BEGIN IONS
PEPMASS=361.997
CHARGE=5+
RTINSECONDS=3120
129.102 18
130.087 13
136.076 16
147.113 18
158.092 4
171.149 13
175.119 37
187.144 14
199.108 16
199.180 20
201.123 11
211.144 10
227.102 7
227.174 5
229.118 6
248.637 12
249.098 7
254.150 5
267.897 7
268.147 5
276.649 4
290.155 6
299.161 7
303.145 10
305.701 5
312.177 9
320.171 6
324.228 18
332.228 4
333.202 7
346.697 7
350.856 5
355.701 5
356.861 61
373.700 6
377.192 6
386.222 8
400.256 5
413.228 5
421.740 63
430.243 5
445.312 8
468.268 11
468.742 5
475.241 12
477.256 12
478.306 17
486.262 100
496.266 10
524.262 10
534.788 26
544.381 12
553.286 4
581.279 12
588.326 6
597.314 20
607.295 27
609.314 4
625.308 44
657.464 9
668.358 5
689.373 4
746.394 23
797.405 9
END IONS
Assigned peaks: {"y1": 175.119, "y2": 312.177, "y4": 468.268, "y6^2": 386.222, "y7^2": 421.740, "y8^2": 486.262, "y9^2": 534.788, "y9^3": 356.861, "y12^3": 477.256, "y13^3": 496.266, "b2": 320.171, "b3": 377.192, "b4": 524.262, "b5": 625.308, "y1-NH3": 158.092, "y7-NH3^2": 413.228, "b2-NH3": 303.145, "b5-H2O": 607.295, "a5": 597.314, "internal PE-CO": 199.108, "internal IP": 211.144, "internal PE": 227.102, "imm Y": 136.076}
Candidate peptides:
1. YRGFTIPEAFRGVHR (confident, 99%)
Modified residues: none
Molecular formula: C83H124N26O20
Protein match: Chloride intracellular channel protein 1 (CLIC1, O00299)
Protein's organism: Homo sapiens
Neutral mass: 1804.949 Da
Residues whose order the peaks leave open: Y1-R2, F10-R11, G12-V13

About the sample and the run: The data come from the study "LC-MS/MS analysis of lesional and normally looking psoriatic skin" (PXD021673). Sample organism: Homo sapiens. Recorded for this sample: material: healthy skin; clinical group: healthy volunteer. For digestion, trypsin was used. Tandem mass spectra were obtained on Q Exactive by means of HCD fragmentation.